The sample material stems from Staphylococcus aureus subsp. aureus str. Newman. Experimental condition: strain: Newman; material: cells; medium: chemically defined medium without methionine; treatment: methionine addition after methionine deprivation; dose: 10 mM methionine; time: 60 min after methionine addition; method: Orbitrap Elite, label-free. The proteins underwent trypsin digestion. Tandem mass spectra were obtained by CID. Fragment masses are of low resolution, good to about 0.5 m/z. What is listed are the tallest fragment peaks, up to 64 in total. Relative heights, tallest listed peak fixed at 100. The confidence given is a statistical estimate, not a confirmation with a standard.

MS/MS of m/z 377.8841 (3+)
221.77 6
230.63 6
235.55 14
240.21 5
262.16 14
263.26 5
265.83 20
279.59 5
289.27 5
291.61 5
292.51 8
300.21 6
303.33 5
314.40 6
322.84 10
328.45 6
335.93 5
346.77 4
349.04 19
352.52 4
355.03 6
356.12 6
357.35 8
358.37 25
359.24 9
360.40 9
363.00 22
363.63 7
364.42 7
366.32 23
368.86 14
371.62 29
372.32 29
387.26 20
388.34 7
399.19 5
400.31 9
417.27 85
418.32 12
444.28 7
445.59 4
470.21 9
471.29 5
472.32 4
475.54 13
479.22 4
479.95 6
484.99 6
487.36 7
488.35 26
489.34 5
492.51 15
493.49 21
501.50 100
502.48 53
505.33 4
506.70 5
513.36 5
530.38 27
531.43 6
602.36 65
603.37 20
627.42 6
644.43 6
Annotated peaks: {"b5++ or y5++": 322.84, "b6++ or y6++": 387.26, "y4 or b4": 488.35, "b8++": 493.49}
Assignment: TKEEREVLK - low, 60%
Precursor neutral mass: 1130.630 Da